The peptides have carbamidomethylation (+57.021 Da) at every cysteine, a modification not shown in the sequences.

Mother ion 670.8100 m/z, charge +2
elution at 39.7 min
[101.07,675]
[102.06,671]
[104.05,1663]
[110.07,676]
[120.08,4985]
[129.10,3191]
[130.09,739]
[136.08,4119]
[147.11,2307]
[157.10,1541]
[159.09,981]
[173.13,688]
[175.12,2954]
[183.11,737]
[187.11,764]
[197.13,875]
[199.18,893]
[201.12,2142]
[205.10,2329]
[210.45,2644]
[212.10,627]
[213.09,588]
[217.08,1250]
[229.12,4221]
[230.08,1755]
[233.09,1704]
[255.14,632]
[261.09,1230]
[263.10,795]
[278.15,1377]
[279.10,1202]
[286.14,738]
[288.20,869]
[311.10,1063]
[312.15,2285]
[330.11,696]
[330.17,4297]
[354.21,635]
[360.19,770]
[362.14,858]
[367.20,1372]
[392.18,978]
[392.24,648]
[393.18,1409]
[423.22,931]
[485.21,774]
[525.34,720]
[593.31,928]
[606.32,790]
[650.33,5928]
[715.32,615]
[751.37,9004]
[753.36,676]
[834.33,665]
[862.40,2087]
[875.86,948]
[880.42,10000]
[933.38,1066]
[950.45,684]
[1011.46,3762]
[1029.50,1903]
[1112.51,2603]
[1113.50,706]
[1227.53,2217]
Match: LDTMETGSSMIR
Probability: 99%
Could also be: -
Mods: none
Chemical formula: C53H93N15O21S2
Monoisotopic mass: 1339.6112 Da
Precursor error: -4.3 ppm
Cleavages seen: 9 of 11
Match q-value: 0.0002
Protein: Tripeptidyl-peptidase 2 (LOC116291795, A0A6P8HGB2)
Protein positions: 301-312
Order taken from the database: S8-M10
Peak annotations: [(880.42, "y8"), (751.37, "y7"), (650.33, "y6"), (330.17, "b3"), (229.12, "b2"), (1011.46, "y9"), (175.12, "y1"), (1112.51, "y10"), (205.10, "internal TM-CO"), (312.15, "b3-H2O"), (1227.53, "y11"), (201.12, "a2"), (862.40, "y8-H2O"), (233.09, "internal TM"), (104.05, "immonium M"), (217.08, "internal DT"), (261.09, "internal ME"), (593.31, "y5"), (288.20, "y2"), (362.14, "internal TME"), (102.06, "immonium E")]

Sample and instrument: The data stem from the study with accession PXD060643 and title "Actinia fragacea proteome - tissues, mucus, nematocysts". The specimen is from Actinia fragacea. The sample: material: nematocysts; extract: SDT buffer protein extract, trypsin digest. Proteolytic enzyme: trypsin. Acquired on Q Exactive HF.